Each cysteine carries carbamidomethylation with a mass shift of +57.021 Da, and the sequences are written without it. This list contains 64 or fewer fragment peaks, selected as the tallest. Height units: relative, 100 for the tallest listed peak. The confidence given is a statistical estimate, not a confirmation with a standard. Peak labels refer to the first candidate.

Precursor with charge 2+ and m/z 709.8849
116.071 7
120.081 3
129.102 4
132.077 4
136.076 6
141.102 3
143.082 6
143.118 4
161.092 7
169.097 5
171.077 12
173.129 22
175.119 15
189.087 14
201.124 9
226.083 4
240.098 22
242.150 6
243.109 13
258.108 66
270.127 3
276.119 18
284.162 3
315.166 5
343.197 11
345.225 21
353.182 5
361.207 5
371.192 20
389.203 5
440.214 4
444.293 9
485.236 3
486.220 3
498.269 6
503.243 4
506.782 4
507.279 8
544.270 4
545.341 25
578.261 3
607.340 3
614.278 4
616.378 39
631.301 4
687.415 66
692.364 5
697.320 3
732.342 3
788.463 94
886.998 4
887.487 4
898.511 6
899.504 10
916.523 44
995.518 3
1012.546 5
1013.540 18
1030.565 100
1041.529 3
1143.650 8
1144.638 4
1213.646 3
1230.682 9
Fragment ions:
143.08 internal AA
161.09 a2
171.08 b2-H2O
173.13 internal SI-CO
175.12 y1
189.09 b2
201.12 internal SI
243.11 internal NQ
258.11 b3-H2O
276.12 b3
315.17 internal SIN
343.20 internal AATV
345.23 y3
361.21 a4
371.19 b4-H2O
389.20 b4
444.29 y4
485.24 b5-H2O
486.22 b5-NH3
503.24 b5
506.78 y10-H2O 2+
545.34 y5
614.28 b6-NH3
616.38 y6
631.30 b6
687.42 y7
788.46 y8
898.51 y9-H2O
916.52 y9
1012.55 y10-H2O
1013.54 y10-NH3
1030.57 y10
1143.65 y11
1213.65 y12-NH3
1230.68 y12
Top hit: STSINQTAATVGLR
Certainty: firm, 99%
Competing matches: nothing close
Molecular formula: C58H103N19O22 | Calculated monoisotopic mass: 1417.7525 Da | Precursor mass error: +1.9 ppm | Cleavages seen: 11 of 13 | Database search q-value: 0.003 | Protein: Gram-negative porin family protein (C7S16_4440, A0AAW9CL64) | Protein's organism: Burkholderia thailandensis | Measured neutral mass: 1417.755 Da | Stretches of unproven order: S1-T2, G12-L13

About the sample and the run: Species listed for the study: Homo sapiens and Burkholderia thailandensis. Conditions of this sample: extract: total lysate (input); fraction: gel band 9. Digested with trypsin. Tandem mass spectra were obtained on Q Exactive.